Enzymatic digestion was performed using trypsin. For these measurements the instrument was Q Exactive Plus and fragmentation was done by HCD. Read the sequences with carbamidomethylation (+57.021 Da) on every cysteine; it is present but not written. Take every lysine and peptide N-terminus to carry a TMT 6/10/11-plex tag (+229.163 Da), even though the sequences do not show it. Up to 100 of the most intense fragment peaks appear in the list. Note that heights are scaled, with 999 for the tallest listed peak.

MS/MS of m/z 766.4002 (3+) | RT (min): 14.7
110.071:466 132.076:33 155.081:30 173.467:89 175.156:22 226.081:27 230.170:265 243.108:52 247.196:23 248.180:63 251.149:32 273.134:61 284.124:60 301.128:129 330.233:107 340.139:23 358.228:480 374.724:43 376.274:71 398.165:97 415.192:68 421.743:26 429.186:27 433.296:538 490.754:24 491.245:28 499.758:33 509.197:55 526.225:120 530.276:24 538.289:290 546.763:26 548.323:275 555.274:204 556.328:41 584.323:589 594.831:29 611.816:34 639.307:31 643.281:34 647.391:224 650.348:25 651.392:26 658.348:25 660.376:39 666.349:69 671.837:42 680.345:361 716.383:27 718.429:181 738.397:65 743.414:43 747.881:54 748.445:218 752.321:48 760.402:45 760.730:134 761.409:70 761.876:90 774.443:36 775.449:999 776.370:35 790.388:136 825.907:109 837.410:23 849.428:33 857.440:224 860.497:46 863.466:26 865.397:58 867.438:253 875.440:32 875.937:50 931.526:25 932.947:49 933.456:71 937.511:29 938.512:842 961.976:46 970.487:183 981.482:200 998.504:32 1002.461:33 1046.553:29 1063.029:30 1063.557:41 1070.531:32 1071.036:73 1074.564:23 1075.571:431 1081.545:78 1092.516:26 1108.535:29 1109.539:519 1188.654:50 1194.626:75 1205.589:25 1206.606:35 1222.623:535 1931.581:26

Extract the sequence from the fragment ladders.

Precursor record: m/z 766.4002 | charge 3+ | neutral mass 2296.179 Da.

The y ions, taken from the C-terminus, build up from water plus a proton (19.018):
y1 376.274: +357.256 = K(+229.16)
y2 433.296: +57.022 = G
y3 548.323: +115.027 = D
y4 647.391: +99.068 = V
y5 718.429: +71.038 = A
y6 775.449: +57.020 = G
y7 938.512: +163.063 = Y
y8 1075.571: +137.059 = H
y9 1188.654: +113.083 = L/I
Spacing between the final y ion and MH+: 1108.53 = an unassigned stretch

Take a proton (1.007) as the start and read the b series from the N-terminus:
b1 358.228: +357.221 = Q with the terminal +229.16
b3 584.323: +226.095 = maybe E + P; order not shown
b5 738.397: +154.074 = maybe G + P; order not shown
b6 867.438: +129.041 = E
b7 981.482: +114.044 = N
b8 1109.539: +128.057 = Q
b9 1222.623: +113.084 = L/I

Putting the steps together: Q<gap 226.095><gap 154.074>ENQLHYGAVDGK. This is not a full sequence. I and L are not distinguished.

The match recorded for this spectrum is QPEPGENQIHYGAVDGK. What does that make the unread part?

PE weighs 226.095, for the gap of 226.095.
PG weighs 154.074, for the gap of 154.074.
The whole peptide comes to 2296.185 Da, against 2296.179 measured.

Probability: 99%
Explained peaks:
110.071 → imm H
155.081 → int PG
230.170 → tag ion
243.108 → int NQ
251.149 → int IH
273.134 → int HY-CO
284.124 → int EPG
301.128 → int HY
330.233 → a1
358.228 → b1
376.274 → y1
398.165 → int PGEN
429.186 → int HYGA
433.296 → y2
526.225 → int PGENQ
538.289 → y8++
548.323 → y3
556.328 → a3
584.323 → b3
594.831 → y9++
639.307 → int PGENQI
647.391 → y4
650.348 → y10-NH3++
671.837 → b10-NH3++
680.345 → b10++
718.429 → y5
738.397 → b5
760.402 → prec-H2O+++
760.730 → prec-NH3+++
761.876 → b11++
775.449 → y6
790.388 → b12++
825.907 → b13++
849.428 → b6-H2O
857.440 → y14++
867.438 → b6
875.440 → b14++
875.937 → b14++ isotope
932.947 → b15++
933.456 → b15++ isotope
938.512 → y7
961.976 → y16-NH3++
970.487 → y16++
981.482 → b7
1075.571 → y8
1081.545 → a8
1092.516 → b8-NH3
1109.539 → b8
1188.654 → y9
1194.626 → a9
1205.589 → b9-NH3
1222.623 → b9